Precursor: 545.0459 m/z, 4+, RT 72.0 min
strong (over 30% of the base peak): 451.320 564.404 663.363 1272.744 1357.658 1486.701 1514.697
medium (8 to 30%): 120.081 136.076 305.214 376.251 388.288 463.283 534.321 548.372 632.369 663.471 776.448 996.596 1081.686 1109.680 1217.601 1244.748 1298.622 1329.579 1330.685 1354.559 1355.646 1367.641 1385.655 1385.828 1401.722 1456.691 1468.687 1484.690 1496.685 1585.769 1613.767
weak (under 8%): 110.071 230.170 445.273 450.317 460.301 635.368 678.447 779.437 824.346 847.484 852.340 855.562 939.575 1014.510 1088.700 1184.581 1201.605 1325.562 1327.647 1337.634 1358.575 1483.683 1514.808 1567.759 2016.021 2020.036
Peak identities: 305.214 [intact tag], 376.251 [b1], 445.273 [b2-18], 451.320 [y1], 463.283 [b2], 534.321 [b3], 564.404 [y2], 635.368 [a4], 663.363 [b4], 663.471 [y3], 776.448 [b5], 847.484 [b6], 1184.581 [b9], 1217.601 [y8], 1298.622 [b10], 1330.685 [y9], 1357.658 [a11], 1367.641 [b11-18], 1385.655 [b11], 1401.722 [y10], 1486.701 [a12], 1496.685 [b12-18], 1514.697 [b12], 1514.808 [y11], 1585.769 [a13], 1613.767 [b13]
Suggested sequence: [+304.2071]-ASAELALGENSEVLK[+304.2071] plus a calcium ion in place of two protons (+37.947 Da), site not determined
Match confidence: 0.90

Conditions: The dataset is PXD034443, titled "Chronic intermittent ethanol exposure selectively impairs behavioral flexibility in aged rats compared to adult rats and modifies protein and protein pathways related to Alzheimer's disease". Species sampled: Rattus norvegicus. Sample details: material: hippocampus; time: aged (70 weeks old at start); tmt mix: ethanol gavage and water gavage rats; fraction: 20. Digestion of the proteins employed trypsin. These spectra were measured on Q Exactive HF.